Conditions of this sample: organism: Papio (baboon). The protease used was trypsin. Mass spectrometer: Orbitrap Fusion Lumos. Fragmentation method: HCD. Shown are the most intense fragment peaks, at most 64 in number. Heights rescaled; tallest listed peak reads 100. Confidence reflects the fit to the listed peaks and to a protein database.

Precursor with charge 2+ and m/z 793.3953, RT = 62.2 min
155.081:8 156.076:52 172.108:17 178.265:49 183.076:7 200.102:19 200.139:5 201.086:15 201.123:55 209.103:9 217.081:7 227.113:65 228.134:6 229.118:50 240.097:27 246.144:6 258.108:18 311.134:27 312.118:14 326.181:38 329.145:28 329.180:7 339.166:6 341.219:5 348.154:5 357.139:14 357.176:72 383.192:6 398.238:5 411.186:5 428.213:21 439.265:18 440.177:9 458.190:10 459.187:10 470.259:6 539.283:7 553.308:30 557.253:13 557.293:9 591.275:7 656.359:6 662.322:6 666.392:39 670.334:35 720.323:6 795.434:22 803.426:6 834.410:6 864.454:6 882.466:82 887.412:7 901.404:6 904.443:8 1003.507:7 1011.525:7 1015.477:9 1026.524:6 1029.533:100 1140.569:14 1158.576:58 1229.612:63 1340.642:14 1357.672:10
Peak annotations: 156.08 [y1], 227.11 [y2], 326.18 [y3], 439.27 [y4], 553.31 [y5], 666.39 [y6], 795.43 [y7], 882.47 [y8], 1029.53 [y9], 1158.58 [y10], 1229.61 [y11], 1357.67 [y12], 229.12 [b2], 357.18 [b3], 428.21 [b4], 557.25 [b5], 209.10 [y2-H2O], 864.45 [y8-H2O], 1011.53 [y9-H2O], 1140.57 [y10-H2O], 1340.64 [y12-NH3], 670.33 [y12-H2O++], 339.17 [b3-H2O], 411.19 [b4-NH3], 1015.48 [b9-H2O], 201.12 [a2], 329.18 [a3], 172.11 [int(QA-CO)], 183.08 [int(AE-H2O)], 200.10 [int(QA)], 200.14 [int(LN-CO)], 201.09 [int(AE)], 217.08 [int(SE)], 228.13 [int(LN)], 240.10 [int(EQ-H2O)], 258.11 [int(EQ)], 311.13 [int(EQA-H2O)], 329.15 [int(EQA)], 341.22 [int(LNL)], 348.15 [int(AEF)], 398.24 [int(NLVA)], 458.19 [int(EQAE)], 470.26 [int(ELNL)]
Candidates:
* VEQAEFSELNLVAH (99%)
Formula: C70H108N18O24
Theoretical neutral mass: 1584.7784 Da
Matched intensity: 85%
Bonds covered: 12 of 13
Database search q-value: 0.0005
From protein: Synapsin-2 (SYN2, A0A096MUZ6)
Observed mass: 1584.776 Da
Cleavage: one end was not made by the enzyme
Order not fixed by the main ion series: V1-E2